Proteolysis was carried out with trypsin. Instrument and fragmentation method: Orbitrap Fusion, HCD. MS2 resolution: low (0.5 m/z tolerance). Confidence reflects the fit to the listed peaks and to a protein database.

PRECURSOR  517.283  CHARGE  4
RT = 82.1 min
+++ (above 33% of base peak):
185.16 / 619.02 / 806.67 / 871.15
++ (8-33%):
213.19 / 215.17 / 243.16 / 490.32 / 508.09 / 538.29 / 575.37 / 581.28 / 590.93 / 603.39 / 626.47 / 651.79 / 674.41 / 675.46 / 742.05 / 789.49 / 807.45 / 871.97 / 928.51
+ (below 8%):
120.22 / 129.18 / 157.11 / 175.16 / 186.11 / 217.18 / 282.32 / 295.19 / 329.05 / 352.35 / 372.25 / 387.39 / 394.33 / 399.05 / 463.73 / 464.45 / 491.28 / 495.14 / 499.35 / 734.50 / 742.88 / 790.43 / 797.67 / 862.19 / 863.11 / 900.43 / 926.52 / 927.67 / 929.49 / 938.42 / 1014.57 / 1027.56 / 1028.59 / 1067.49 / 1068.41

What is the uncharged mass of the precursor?
2065.103 Da, i.e. (m/z − 1.00728) × 4.

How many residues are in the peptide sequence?
Number of residues: 18.

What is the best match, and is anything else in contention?
LVIEEAERSIHDALCVIR
ID confidence: very high

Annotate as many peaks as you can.
619.02,y16³⁺
185.16,a2
871.15,y15²⁺
806.67,y14²⁺
581.28,y15³⁺
789.49,y7
213.19,b2
674.41,y6
742.05,y13²⁺
651.79,y17³⁺
490.32,y4
603.39,y5
538.29,y14³⁺
790.43,y7 isotope
463.73,y8²⁺
175.16,y1
927.67,y16²⁺
926.52,y8
491.28,y4 isotope
387.39,y3
157.11,y1-H2O
1027.56,b9
1028.59,b9 isotope

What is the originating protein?
T-complex protein 1 subunit delta (Cct4, P80315), residues 396 to 413.